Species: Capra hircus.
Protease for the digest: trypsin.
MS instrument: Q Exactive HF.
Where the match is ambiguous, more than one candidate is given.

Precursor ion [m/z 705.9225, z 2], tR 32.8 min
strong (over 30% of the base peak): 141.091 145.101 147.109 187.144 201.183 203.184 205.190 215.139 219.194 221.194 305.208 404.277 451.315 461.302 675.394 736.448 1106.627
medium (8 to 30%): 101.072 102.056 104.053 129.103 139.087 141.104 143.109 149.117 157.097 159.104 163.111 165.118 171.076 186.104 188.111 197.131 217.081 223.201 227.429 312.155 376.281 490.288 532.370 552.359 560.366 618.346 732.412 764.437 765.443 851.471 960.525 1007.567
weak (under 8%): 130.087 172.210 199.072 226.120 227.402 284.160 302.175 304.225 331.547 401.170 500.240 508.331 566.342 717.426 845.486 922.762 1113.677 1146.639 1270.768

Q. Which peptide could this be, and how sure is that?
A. [iTRAQ8plex]-VGVN[Deamidated]GLDK[iTRAQ8plex] (99%)

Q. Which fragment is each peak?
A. 451.315 -> y1, 566.342 -> y2, 736.448 -> y4, 851.471 -> y5, 1007.567 -> y7, 404.277 -> b1, 461.302 -> b2, 560.366 -> b3, 675.394 -> b4, 732.412 -> b5, 845.486 -> b6, 960.525 -> b7, 376.281 -> a1, 532.370 -> a3, 305.208 -> cleaved tag